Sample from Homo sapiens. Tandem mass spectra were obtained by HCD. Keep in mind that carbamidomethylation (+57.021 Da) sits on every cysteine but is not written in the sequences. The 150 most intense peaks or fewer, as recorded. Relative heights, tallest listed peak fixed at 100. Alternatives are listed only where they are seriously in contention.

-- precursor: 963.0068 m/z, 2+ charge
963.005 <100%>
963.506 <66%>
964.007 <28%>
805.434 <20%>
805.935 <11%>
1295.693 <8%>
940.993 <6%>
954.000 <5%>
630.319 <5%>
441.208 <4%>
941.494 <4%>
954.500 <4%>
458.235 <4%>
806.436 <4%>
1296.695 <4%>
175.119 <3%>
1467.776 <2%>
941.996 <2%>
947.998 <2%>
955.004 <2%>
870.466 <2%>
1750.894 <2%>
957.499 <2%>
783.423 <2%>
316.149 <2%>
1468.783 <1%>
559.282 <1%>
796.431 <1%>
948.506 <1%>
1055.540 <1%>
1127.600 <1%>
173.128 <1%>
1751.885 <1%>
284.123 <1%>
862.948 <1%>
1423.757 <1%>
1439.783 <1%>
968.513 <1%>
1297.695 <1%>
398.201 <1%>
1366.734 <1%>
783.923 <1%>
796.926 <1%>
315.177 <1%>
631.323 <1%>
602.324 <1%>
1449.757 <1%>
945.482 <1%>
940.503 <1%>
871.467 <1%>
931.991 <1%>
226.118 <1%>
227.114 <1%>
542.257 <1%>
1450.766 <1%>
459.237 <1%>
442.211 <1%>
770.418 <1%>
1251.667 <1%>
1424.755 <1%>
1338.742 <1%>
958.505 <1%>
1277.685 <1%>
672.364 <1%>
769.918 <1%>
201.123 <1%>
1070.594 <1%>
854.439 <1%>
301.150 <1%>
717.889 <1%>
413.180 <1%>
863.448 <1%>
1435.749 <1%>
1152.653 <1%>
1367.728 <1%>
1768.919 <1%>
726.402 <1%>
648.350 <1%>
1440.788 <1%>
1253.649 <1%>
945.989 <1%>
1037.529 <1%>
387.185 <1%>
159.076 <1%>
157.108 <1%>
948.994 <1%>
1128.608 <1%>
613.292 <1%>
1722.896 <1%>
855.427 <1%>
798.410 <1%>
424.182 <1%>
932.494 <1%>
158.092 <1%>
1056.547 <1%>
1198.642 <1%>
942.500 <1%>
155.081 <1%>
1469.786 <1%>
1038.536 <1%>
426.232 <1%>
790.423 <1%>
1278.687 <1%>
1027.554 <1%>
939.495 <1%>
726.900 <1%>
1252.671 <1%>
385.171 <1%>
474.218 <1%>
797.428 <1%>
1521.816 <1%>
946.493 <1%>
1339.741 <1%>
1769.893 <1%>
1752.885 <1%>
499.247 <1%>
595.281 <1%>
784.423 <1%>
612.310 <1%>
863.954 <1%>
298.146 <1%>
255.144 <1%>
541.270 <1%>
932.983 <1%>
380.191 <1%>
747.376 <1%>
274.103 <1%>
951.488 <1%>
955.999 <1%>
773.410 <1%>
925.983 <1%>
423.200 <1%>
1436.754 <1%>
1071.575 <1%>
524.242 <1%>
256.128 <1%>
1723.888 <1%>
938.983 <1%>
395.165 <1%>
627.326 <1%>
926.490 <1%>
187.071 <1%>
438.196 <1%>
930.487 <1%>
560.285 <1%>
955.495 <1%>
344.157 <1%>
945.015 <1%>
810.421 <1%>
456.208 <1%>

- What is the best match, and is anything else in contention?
  SLDASRPAGLSPTLTPGER, 0.99

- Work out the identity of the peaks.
  155.08 internal-PG | 157.11 y1-H2O | 158.09 y1-NH3 | 159.08 internal-AS | 173.13 a2 | 175.12 y1 | 187.07 internal-DA | 201.12 b2 | 226.12 internal-PAG | 256.13 internal-TPG | 274.10 internal-DAS | 284.12 internal-PGE | 315.18 internal-ASR | 316.15 b3 | 344.16 y3-NH3 | 385.17 internal-TPGE | 387.19 b4 | 426.23 internal-PAGLS | 441.21 y4-NH3 | 442.21 y4-NH3 13C | 456.21 b5-H2O | 458.24 y4 | 459.24 y4 13C | 474.22 b5 | 541.27 y5-H2O | 542.26 y5-NH3 | 559.28 y5 | 560.29 y5 13C | 602.32 a6 | 612.31 b6-H2O | 613.29 b6-NH3 | 627.33 b13++ | 630.32 b6 | 631.32 b6 13C | 648.35 y13++ | 672.36 y6 | 717.89 y14-NH3++ | 726.40 y14++ | 726.90 y14++ 13C | 769.92 y15++ | 770.42 a8 | 773.41 y7 | 796.43 y16-H2O++ | 796.93 y16-H2O++ 13C | 797.43 y16-H2O++ 13C2 | 798.41 b8 | 805.43 y16++ | 805.94 y16++ 13C | 806.44 y16++ 13C2 | 854.44 y17-NH3++ | 855.43 b9 | 862.95 y17++ | 863.45 y17++ 13C | 863.95 y17++ 13C2 | 870.47 y8 | 871.47 y8 13C | 939.50 y9-H2O | 951.49 b10-NH3 | 954.00 precursor-H2O++ | 954.50 precursor-H2O++ 13C | 955.00 precursor-H2O++ 13C2 | 957.50 y9 | 958.51 y9 13C | 963.01 precursor++ | 963.51 precursor++ 13C | 964.01 precursor++ 13C2 | 968.51 b10 | 1027.55 a11 | 1037.53 b11-H2O | 1038.54 b11-H2O 13C | 1055.54 b11 | 1056.55 b11 13C | 1127.60 y11 | 1128.61 y11 13C | 1198.64 y12 | 1253.65 b13 | 1277.69 y13-H2O | 1278.69 y13-H2O 13C | 1295.69 y13 | 1296.70 y13 13C | 1297.70 y13 13C2 | 1338.74 a14 | 1339.74 a14 13C | 1366.73 b14 | 1367.73 b14 13C | 1439.78 a15 | 1440.79 a15 13C | 1449.76 b15-H2O | 1450.77 b15-H2O 13C | 1467.78 b15 | 1468.78 b15 13C | 1469.79 b15 13C2 | 1722.90 a18 | 1723.89 a18 13C | 1750.89 b18 | 1751.89 b18 13C | 1752.89 b18 13C2

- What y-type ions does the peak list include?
  y1, y4, y5, y6, y7, y8, y9, y11, y12, y13, y14, y15, y16 and y17.